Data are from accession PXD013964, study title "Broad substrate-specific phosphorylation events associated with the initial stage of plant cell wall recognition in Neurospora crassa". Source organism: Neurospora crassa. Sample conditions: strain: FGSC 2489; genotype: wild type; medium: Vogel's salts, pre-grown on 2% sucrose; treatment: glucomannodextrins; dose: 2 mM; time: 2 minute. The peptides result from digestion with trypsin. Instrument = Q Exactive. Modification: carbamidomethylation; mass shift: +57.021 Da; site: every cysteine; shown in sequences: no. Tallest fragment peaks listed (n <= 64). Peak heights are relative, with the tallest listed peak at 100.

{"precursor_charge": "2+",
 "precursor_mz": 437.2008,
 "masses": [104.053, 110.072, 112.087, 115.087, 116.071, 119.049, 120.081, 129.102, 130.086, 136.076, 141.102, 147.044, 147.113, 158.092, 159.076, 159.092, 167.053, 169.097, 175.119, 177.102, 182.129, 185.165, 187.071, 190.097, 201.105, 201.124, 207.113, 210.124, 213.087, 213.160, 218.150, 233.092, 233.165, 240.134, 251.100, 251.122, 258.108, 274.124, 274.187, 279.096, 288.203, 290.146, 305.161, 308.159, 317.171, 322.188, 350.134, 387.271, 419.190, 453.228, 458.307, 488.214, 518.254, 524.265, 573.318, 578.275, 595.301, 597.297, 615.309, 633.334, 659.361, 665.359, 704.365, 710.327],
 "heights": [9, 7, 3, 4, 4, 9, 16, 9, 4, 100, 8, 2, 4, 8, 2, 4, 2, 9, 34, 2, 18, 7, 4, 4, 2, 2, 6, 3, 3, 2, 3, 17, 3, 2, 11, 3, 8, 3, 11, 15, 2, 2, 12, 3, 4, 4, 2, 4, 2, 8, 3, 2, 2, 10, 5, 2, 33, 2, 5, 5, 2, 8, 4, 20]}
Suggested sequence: YDAAMFR
Estimated probability: 0.99
Close rivals: -
PTMs: none
Theoretical neutral mass: 872.3851 Da
Explained intensity: 59%
Bond coverage: 6 of 6
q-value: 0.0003
Source protein: Short-chain dehydrogenase/reductase SDR (NCU03893, Q7RZD4)
Taxon: Neurospora crassa
Residues the ladder does not order: none
Annotation: 104.053 -> M immonium | 112.087 -> R-NH3 immonium | 120.081 -> F immonium | 136.076 -> Y immonium | 158.092 -> y1-NH3 | 159.076 -> internal-DA-CO | 175.119 -> y1 | 187.071 -> internal-DA | 251.100 -> a2 | 258.108 -> internal-DAA | 274.124 -> internal-AAM | 279.096 -> b2 | 305.161 -> y2-NH3 | 322.188 -> y2 | 350.134 -> b3 | 453.228 -> y3 | 524.265 -> y4 | 578.275 -> y5-NH3 | 595.301 -> y5 | 710.327 -> y6